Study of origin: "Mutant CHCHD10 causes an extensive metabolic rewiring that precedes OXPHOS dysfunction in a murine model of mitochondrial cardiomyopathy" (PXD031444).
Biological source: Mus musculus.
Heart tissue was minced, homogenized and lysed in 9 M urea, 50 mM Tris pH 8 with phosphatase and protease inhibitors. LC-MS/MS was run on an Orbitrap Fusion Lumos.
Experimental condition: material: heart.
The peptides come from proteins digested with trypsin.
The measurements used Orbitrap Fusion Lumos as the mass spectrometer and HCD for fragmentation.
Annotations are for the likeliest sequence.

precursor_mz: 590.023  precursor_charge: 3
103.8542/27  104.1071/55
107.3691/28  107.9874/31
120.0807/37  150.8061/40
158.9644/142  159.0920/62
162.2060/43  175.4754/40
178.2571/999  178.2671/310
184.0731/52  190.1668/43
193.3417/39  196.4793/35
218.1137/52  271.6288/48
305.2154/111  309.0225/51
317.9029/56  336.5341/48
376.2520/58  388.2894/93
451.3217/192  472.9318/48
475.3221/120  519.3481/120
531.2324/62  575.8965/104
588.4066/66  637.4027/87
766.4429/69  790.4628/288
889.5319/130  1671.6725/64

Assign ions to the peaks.
y1 +K[+304.2071] = 451.3217; y2 +W = 637.4027; y3 +E = 766.4429; b2 +[+304.2071]-GI = 475.3221; b3 +I = 588.4066; b5 +SD = 790.4628; b6 +V = 889.5319; imm(W) = 159.0920; tag ion = 305.2154

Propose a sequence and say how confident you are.
[+304.2071]-GIISDVLEWK[+304.2071] 99%

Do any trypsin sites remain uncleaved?
It has none.

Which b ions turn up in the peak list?
b2, b3, b5 and b6.

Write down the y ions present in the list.
y1, y2 and y3.